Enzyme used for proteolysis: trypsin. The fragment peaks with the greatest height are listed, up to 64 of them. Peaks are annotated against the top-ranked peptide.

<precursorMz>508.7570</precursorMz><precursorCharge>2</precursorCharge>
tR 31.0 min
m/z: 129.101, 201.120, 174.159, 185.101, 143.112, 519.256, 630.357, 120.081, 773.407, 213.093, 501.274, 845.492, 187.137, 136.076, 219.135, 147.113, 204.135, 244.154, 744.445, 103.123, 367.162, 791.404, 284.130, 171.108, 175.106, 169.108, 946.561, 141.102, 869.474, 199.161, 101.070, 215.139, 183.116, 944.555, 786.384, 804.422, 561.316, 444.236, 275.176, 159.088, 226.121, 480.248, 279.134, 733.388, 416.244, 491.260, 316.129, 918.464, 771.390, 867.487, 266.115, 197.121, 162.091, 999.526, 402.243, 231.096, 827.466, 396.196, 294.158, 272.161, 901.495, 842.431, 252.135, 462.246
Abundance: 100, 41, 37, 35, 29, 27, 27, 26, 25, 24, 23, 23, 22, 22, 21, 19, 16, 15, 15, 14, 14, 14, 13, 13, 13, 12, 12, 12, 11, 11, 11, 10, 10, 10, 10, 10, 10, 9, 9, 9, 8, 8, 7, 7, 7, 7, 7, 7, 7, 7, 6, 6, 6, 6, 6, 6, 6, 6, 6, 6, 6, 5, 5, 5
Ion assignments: y1 at 147.113, y2 at 204.135, y4 at 519.256, y6 at 733.388, y7 at 804.422, y1-H2O at 129.101, b3-H2O at 266.115, b4-H2O at 367.162, b5-H2O at 480.248
What it could be:
- DPATLPW[Dioxidation]GK 40%
Neutral mass: 1015.499 Da